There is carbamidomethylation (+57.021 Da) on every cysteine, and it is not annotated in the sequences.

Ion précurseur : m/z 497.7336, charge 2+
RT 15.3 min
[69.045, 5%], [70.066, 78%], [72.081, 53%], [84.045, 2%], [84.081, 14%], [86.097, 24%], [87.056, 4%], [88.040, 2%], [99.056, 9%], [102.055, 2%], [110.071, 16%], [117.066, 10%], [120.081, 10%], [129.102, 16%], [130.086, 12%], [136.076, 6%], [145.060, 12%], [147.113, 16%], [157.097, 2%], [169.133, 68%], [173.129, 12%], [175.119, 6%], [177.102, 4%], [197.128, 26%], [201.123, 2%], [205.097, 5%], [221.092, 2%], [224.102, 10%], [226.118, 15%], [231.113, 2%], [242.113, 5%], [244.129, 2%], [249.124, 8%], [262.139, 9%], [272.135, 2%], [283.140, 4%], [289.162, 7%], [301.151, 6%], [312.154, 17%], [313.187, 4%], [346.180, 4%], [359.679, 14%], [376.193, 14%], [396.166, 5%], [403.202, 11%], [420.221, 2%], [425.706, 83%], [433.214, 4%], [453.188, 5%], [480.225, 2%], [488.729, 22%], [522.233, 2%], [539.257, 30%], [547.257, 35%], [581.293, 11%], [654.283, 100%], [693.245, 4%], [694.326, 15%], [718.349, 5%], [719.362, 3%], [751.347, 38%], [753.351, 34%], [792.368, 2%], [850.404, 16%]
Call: GSPVDYSGGR (confidence 99%)
Mods: none
Formula: C41H63N13O16
Mass error: +1.1 ppm
Explained intensity: 62%
Cleavages seen: 7 of 9
Neutral mass: 993.453 Da
Order not fixed by the main ion series: G1-S2
Peak identities:
  654.28 y6
  425.71 y8²⁺
  70.07 immonium P
  169.13 PV-CO internal
  72.08 immonium V
  753.35 y7
  539.26 y5
  197.13 PV internal
  488.73 precursor-H2O²⁺
  312.15 PVD internal
  850.40 y8
  376.19 y4
  145.06 b2
  117.07 a2
  224.10 b3-H2O
  289.16 y3
  136.08 immonium Y
  175.12 y1
  242.11 b3
  88.04 immonium D
  522.23 y5-NH3
  272.14 y3-NH3

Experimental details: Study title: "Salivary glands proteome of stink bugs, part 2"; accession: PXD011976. The biological material was derived from Nezara viridula. The sample: material: salivary glands; sex and stage: mature female; extract: soluble protein extract, trypsin digest. The proteins were cleaved with trypsin. Data acquired on Q Exactive Plus.